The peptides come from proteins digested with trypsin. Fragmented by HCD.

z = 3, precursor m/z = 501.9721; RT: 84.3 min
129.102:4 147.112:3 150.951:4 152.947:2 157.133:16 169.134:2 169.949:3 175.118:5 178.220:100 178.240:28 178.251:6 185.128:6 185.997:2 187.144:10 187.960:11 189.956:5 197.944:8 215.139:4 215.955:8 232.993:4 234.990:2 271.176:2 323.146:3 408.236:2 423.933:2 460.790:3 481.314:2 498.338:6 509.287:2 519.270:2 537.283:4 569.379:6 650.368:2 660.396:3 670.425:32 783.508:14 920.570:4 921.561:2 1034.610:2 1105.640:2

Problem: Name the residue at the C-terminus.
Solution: Arginine, written R.

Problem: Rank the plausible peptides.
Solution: ALTLANHITAPILR [0.99]

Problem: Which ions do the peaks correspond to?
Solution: {"157.133": "a2", "175.118": "y1", "185.128": "b2", "271.176": "y2-NH3", "323.146": "int ANH", "460.790": "y8^2+", "481.314": "y4-NH3", "498.338": "y4", "509.287": "y9-NH3^2+", "569.379": "y5", "660.396": "y12^2+", "670.425": "y6", "783.508": "y7", "920.570": "y8", "1034.610": "y9", "1105.640": "y10"}

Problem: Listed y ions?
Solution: y1, y4, y5, y6, y7, y8, y9, y10 and y12.